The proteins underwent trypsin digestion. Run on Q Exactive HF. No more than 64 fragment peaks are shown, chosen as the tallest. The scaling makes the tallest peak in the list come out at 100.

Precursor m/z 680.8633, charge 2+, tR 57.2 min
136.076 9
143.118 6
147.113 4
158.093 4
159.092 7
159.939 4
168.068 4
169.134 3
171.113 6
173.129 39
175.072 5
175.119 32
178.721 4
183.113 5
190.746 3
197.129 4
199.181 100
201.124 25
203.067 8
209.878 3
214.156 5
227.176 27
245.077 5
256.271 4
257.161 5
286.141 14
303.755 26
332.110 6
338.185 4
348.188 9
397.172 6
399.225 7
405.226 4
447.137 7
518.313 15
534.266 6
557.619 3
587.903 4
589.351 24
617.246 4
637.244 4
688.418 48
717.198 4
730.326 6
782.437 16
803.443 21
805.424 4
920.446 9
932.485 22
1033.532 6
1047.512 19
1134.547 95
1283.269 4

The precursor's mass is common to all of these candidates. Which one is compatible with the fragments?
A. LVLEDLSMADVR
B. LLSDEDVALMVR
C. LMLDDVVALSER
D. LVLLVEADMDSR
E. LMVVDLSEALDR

LLSDEDVALMVR, labeled B.

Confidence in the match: high, 99%
Peaks accounted for: int. VA-CO 143.12 | y1-NH3 158.09 | int. VA 171.11 | int. LS-CO 173.13 | int. SD-CO 175.07 | y1 175.12 | int. LS-H2O 183.11 | a2 199.18 | int. LS 201.12 | int. SD 203.07 | b2 227.18 | int. DE 245.08 | y2-NH3 257.16 | int. DVA 286.14 | int. SDE 332.11 | int. DVAL 399.23 | y3 405.23 | int. SDED 447.14 | y4 518.31 | y5 589.35 | y6 688.42 | y7 803.44 | y8 932.49 | y9 1047.51 | y10 1134.55